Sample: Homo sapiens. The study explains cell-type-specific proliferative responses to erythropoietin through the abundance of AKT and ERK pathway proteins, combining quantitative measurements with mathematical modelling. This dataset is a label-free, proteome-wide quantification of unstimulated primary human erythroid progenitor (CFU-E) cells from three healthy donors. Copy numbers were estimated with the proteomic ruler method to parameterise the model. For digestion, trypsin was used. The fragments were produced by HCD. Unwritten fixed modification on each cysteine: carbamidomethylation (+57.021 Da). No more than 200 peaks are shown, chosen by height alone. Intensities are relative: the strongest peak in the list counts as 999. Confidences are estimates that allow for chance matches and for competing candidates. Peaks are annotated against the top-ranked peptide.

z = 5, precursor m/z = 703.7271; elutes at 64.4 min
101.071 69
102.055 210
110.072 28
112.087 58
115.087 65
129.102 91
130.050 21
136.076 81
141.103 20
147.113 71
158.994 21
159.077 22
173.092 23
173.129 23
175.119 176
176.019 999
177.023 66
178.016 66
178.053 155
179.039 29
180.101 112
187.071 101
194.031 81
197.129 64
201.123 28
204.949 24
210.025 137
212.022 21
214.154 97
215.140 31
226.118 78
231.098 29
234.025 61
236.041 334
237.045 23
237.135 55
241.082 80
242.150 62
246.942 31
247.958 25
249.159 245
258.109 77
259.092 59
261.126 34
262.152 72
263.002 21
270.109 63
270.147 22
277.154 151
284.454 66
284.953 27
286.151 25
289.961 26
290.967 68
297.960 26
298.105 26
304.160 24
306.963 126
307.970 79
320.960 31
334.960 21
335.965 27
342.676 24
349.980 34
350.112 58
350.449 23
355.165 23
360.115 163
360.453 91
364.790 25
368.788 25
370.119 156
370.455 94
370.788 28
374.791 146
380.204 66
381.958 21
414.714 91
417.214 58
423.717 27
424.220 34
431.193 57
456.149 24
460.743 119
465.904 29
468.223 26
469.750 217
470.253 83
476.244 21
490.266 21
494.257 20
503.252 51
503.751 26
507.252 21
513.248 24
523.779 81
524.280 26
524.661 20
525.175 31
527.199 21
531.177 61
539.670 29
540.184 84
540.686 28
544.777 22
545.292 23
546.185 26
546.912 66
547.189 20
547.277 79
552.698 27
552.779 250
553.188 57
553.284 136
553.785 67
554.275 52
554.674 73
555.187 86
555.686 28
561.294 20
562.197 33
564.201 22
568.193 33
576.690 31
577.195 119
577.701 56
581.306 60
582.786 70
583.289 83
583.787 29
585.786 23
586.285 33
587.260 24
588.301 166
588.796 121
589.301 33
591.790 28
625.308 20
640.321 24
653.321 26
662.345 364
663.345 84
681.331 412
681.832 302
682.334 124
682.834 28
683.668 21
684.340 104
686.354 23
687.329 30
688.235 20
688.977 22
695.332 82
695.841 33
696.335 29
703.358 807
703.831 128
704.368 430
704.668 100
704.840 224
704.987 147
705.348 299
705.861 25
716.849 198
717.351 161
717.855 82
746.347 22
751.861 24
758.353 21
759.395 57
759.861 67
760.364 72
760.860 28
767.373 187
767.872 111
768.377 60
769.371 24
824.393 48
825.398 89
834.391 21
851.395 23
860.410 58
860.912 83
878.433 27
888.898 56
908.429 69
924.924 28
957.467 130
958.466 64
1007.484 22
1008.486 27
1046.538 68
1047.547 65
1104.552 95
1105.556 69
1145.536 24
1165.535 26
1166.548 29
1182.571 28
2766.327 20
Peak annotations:
681.331  y13++
681.832  y13++ M+1
552.779  y10++
102.055  immonium E
716.849  y14++
767.373  y15++
175.119  y1+
588.301  y11++
717.351  y14++ M+1
553.284  y10++ M+1
682.334  y13++ M+2
767.872  y15++ M+1
684.340  y6+
214.154  a2+
1104.552  y10+
860.912  y17++ M+1
583.289  b11-H2O++ M+1
695.332  b13-H2O++
717.855  y14++ M+2
547.277  y5+
258.109  int(AGE)
760.364  b14-H2O++ M+1
582.786  b11-H2O++
101.071  a1+
908.429  y8+
1105.556  y10+ M+1
553.785  y10++ M+2
759.861  b14-H2O++
242.150  b2+
581.306  b5-NH3+
768.377  y15++ M+2
112.087  immonium R-NH3
860.410  y17++
888.898  b16-H2O++
554.275  b10-H2O++
824.393  b15-H2O++
424.220  b4-H2O+
583.787  b11-H2O++ M+2
591.790  b11++
924.924  y18++
760.860  b14-H2O++ M+2
682.834  y13++ M+3
1182.571  b11+
110.072  immonium H
878.433  b8-NH3+
1165.535  b11-NH3+
286.151  y2-H2O+
304.160  y2+
342.676  y6++
640.321  b12++
851.395  y17-H2O++
476.244  y4+
Likeliest peptide: QIAERPAEETGPQEEEGETAGEAPVSHHAATER via the M+1 peak
Certainty: likely
Runners-up: QIAERPAEETGPQ[Deamidated]EEEGETAGEAPVSHHAATER, unlikely
The extra dalton could be deamidation or an isotope peak.
Protein's organism: Homo sapiens
Observed mass: 3513.599 Da (M+1 peak)